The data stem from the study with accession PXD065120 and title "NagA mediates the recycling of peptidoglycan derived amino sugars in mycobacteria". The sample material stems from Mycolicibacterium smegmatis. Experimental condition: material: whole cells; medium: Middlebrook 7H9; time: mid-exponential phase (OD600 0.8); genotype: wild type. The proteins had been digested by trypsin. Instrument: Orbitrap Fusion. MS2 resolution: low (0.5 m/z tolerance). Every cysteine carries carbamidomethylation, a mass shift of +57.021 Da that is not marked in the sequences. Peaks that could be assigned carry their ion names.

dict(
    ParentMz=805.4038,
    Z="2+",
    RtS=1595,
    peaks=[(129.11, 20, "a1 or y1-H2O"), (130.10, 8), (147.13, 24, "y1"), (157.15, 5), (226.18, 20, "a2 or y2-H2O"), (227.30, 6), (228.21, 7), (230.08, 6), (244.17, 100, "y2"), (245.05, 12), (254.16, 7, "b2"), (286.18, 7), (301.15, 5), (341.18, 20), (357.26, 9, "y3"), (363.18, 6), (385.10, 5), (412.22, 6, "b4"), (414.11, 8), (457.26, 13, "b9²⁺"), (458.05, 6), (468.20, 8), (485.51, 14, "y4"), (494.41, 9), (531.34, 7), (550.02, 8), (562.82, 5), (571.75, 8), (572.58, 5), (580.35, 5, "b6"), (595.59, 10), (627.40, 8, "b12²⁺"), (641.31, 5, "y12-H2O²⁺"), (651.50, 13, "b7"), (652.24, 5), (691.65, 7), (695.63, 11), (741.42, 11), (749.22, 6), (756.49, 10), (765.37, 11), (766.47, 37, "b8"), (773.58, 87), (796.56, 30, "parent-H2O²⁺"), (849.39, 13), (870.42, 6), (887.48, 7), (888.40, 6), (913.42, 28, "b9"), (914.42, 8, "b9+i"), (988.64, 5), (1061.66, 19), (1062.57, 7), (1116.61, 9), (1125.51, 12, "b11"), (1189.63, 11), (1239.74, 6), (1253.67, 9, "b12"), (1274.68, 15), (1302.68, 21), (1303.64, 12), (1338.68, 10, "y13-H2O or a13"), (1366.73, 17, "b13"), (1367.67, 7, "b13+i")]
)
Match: RPGTPAADM(ox)PDQLPK
Estimated confidence: very high
Modifications: oxidation on M9; Chemical formula: C68H112N20O23S; Mass error: +0.0 ppm; Intensity explained: 47%; Protein: tRNA-2-methylthio-N(6)-dimethylallyladenosine synthase (miaB, A0QVX5); Taxon: Mycolicibacterium smegmatis; Measured neutral mass: 1608.793 Da